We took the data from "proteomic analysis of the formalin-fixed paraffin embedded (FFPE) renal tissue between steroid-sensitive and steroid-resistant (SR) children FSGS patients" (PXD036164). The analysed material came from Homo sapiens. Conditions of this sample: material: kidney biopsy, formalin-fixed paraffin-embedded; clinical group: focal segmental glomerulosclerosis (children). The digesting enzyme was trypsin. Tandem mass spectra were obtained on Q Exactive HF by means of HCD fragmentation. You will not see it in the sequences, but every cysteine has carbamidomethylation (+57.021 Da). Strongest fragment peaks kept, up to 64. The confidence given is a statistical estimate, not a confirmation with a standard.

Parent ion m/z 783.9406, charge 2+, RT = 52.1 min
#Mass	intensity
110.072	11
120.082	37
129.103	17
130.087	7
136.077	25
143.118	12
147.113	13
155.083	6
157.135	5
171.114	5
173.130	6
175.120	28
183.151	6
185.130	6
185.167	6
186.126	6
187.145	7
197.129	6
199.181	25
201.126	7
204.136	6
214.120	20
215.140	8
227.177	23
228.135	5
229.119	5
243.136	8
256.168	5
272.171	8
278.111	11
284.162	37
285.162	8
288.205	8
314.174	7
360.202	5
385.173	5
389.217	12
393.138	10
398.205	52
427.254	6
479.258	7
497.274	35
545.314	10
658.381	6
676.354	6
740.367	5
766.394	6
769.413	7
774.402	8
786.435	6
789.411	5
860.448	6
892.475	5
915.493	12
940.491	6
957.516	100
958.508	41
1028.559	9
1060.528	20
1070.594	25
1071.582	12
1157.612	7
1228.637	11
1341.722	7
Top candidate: (fo)-GVVNVLPGSGSLVGQR
Certainty: toss-up, 40%
Interpreted peaks: 175.120 = y1, 256.168 = a3, 284.162 = b3, 360.202 = y3, 398.205 = b4, 479.258 = y10(2+), 497.274 = b5, 940.491 = y10-NH3, 957.516 = y10, 1070.594 = y11